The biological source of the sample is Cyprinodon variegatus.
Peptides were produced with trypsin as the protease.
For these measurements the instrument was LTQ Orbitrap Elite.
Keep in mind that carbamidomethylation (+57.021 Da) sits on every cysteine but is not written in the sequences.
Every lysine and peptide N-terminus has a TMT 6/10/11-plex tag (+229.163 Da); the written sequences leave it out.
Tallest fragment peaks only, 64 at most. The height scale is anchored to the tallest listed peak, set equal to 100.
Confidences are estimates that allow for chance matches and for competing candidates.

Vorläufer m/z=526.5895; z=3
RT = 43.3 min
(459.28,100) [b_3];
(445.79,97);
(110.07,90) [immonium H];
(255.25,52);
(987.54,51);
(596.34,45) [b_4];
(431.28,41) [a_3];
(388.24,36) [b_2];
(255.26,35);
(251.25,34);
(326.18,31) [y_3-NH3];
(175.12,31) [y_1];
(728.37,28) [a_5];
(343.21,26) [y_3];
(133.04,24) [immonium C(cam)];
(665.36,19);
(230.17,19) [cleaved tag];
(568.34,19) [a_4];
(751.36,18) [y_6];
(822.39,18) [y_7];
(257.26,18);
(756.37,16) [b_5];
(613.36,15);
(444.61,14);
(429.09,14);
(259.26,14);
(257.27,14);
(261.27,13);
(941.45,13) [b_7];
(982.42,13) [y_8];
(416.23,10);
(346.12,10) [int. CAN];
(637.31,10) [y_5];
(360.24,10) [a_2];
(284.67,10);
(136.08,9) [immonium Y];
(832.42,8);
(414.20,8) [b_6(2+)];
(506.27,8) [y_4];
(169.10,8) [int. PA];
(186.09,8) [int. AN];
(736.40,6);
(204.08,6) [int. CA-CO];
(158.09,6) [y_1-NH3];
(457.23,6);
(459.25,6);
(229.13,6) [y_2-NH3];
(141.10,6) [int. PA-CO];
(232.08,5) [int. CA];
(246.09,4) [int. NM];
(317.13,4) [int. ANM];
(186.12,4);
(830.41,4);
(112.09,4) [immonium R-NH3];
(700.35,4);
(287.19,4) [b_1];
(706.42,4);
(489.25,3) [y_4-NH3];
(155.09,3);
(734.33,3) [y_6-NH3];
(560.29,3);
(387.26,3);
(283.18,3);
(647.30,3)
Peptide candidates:
#1 GTAHCANMYPAR (confidence 99%)
Modified residues: only the fixed ones
Explained intensity: 60%
Protein: Serine protease 59, putative (A0A3Q2FIF7)
Position in protein: 436-447
Observed mass: 1576.747 Da